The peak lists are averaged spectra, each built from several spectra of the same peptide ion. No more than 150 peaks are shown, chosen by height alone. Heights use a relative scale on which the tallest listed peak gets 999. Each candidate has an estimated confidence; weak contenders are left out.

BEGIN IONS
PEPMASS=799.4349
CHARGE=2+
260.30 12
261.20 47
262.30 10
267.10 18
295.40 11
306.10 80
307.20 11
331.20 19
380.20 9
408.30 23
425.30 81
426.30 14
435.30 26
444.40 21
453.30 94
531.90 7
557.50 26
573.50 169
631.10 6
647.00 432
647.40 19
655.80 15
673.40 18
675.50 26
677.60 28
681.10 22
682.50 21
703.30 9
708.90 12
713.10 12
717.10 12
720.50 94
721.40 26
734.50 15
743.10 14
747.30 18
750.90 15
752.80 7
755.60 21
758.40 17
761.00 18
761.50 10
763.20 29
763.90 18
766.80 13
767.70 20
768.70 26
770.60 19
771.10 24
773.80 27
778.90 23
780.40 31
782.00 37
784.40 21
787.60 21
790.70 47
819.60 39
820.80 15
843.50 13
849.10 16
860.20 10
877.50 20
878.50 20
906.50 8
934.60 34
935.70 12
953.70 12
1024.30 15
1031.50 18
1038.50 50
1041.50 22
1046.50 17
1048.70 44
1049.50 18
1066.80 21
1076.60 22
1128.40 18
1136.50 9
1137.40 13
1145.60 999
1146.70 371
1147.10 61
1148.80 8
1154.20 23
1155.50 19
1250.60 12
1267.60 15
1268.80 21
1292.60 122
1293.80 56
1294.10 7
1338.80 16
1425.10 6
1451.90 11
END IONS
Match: TGFFPNDVYILALK
Certainty: firm, 99%
Mods: none; Formula: C78H116N16O20; Calculated monoisotopic mass: 1596.8552 Da; Share of listed intensity explained: 67%; Source protein: Serine/threonine-protein kinase tor2 (tor2, Q9Y7K2); Residues: 451-464
Assigned peaks:
mz,ion
1145.60,y10
647.00,y11(2+)
1146.70,y10 13C
573.50,y10(2+)
1292.60,y11
453.30,b4
720.50,y6
425.30,a4
306.10,b3
790.70,p-H2O(2+)
1048.70,y9
819.60,y7
934.60,y8
557.50,y5
435.30,b4-H2O
721.40,y6 13C
1041.50,b9
444.40,y4
878.50,b8
1049.50,y9 13C
935.70,y8 13C

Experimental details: The sample material stems from Schizosaccharomyces pombe. How were the ions fragmented? By CID. Fragment m/z values are accurate only to about 0.5.